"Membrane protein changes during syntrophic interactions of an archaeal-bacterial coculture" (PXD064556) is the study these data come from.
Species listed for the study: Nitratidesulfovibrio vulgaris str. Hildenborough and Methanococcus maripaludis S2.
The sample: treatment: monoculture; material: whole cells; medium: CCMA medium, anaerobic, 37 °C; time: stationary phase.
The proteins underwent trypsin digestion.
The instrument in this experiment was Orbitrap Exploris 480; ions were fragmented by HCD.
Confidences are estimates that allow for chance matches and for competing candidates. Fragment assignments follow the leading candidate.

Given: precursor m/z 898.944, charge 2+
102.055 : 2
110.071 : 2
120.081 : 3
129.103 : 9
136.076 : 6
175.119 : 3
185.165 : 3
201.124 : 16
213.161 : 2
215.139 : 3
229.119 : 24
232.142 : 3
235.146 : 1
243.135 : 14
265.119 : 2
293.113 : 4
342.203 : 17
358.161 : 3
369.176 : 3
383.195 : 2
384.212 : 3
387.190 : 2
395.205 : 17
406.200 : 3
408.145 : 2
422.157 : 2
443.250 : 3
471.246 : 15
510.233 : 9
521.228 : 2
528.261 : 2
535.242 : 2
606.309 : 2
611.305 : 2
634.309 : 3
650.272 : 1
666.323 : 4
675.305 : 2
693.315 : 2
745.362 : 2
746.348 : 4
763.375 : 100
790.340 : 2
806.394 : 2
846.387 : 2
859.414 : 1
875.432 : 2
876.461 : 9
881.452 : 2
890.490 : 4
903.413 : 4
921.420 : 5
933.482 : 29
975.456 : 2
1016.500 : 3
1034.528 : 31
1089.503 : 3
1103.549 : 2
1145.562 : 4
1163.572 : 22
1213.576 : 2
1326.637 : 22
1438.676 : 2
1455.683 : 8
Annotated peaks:
ion	m/z
y1	175.119
y2	232.142
y3	395.205
y4	510.233
y6	666.323
y7	763.375
y8	876.461
y9	933.482
y10	1034.528
y11	1163.572
y12	1326.637
y13	1455.683
b2	229.119
b3	342.203
b4	471.246
b5	634.309
b8	921.420
y7-H2O	745.362
y7-NH3	746.348
y11-H2O	1145.562
b7-H2O	846.387
b8-H2O	903.413
b9-H2O	1016.500
a2	201.124
a4	443.250
LE-CO internal	215.139
LE internal	243.135
EY-CO internal	265.119
EY internal	293.113
PGVD internal	369.176
LEY internal	406.200
EYE internal	422.157
LEYE internal	535.242
Imm-E	102.055
Imm-Y	136.076
Ranking:
#1 DILEYETGLPGVDYGR [secure]
Mods: none | Backbone bonds with an ion: 13 of 15 | Species: Methanococcus maripaludis | Cleavage: one end was not made by the enzyme